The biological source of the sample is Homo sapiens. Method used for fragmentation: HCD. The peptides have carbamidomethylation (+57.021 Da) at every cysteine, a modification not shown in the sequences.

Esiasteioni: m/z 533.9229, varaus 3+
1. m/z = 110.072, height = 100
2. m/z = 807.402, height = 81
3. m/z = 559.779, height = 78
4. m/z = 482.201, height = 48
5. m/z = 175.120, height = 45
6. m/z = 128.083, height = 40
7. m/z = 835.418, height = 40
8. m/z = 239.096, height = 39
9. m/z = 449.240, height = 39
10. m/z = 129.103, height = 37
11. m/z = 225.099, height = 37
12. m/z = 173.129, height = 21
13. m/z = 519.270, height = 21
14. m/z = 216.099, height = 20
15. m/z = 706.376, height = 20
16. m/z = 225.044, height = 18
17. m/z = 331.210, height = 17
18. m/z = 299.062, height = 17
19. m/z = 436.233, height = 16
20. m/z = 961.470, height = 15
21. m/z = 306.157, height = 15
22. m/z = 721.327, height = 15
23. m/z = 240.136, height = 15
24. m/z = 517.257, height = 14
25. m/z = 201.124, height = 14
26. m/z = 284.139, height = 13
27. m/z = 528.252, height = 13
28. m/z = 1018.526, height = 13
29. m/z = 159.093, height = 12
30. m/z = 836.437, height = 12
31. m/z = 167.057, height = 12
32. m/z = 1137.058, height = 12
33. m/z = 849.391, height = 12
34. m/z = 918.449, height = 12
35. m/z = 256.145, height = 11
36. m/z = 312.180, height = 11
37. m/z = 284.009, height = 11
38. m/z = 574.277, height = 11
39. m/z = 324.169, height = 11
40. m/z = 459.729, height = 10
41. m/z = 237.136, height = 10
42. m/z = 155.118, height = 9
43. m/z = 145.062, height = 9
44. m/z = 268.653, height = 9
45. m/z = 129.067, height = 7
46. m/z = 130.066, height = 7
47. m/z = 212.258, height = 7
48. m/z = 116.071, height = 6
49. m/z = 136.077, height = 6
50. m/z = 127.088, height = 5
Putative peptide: HSAADPWEKEHHR
Conf.: almost certain, 99%
Alternative assignments: nothing close
Monoisotopic mass: 1598.7338 Da
Mass error: +8.1 ppm
Intensity explained: 44%
Cleavages seen: 7 of 12
Source protein: Protein PIMREG (PIMREG, Q9BSJ6)
Residues: 150-162
Taxon: Homo sapiens
Neutral mass: 1598.747 Da
Peak labels: 110.072 [Imm-H] | 159.093 [Imm-W] | 175.120 [y1] | 225.099 [b2] | 256.145 [internal PW-28] | 284.139 [internal PW] | 312.180 [y2] | 449.240 [y3] | 482.201 [b5] | 528.252 [precursor-17^3] | 559.779 [y8^2] | 706.376 [y5] | 835.418 [y6]